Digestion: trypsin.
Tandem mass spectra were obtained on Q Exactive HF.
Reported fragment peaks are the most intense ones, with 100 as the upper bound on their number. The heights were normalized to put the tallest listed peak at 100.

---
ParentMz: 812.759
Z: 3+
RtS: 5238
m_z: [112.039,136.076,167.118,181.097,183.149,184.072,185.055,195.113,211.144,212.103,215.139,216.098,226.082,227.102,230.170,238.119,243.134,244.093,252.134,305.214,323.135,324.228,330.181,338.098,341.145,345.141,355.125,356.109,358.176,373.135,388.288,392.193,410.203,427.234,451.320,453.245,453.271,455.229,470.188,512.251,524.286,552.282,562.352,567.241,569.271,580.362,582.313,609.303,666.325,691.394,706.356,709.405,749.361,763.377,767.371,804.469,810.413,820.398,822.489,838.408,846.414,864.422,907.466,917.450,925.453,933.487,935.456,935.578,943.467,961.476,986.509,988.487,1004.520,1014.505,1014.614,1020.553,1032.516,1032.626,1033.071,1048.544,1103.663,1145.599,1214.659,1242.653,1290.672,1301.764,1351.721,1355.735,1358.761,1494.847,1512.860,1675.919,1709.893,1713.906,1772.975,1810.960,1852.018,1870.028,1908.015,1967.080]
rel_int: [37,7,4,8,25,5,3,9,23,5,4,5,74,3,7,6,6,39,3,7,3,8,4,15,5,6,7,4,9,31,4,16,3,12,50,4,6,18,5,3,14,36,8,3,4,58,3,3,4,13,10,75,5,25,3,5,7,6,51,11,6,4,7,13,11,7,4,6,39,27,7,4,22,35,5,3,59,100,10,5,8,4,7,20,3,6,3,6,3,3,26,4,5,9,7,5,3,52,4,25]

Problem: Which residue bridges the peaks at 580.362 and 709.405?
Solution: With a residue mass of 129.043, glutamate (E) matches the gap of 129.043.

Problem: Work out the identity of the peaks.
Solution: 451.320 y1 +K[TMTpro], 580.362 y2 +E, 709.405 y3 +E, 822.489 y4 +L, 935.578 y5 +L, 1032.626 y6 +P, 1103.663 y7 +A, 1301.764 y9 +PT, 1512.860 y12 +PGG, 1675.919 y13 +Y, 1772.975 y14 +P, 1870.028 y15 +P, 1967.080 y16 +P, 244.093 b2 +[Acetyl]-SN, 373.135 b3 +E, 470.188 b4 +P, 567.241 b5 +P, 562.352 y2-H2O, 691.394 y3-H2O, 1014.614 y6-H2O, 1494.847 y12-H2O, 1852.018 y15-H2O, 1145.599 y19-NH3 2+, 226.082 b2-H2O, 355.125 b3-H2O, 356.109 b3-NH3, 216.098 a2, 345.141 a3, 167.118 int PP-CO, 183.149 int PL-CO, 195.113 int PP, 211.144 int PL, 212.103 int PGG, 215.139 int LE-CO, 227.102 int EP, 243.134 int LE, 323.135 int NEP-H2O, 324.228 int PLL, 341.145 int NEP, 358.176 int PPY, 410.203 int PGGPT, 453.271 int PLLE, 455.229 int PPPY, 512.251 int PPYPG, 552.282 int PPPPY, 569.271 int PPYPGG, 582.313 int PLLEE, 609.303 int PPPYPG, 136.076 imm Y, 305.214 whole tag

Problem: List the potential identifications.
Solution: [Acetyl]-SNEPPPPYPGGPTAPLLEEK[TMTpro]
P(correct): 99%
Not ruled out: none found

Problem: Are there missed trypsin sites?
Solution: No.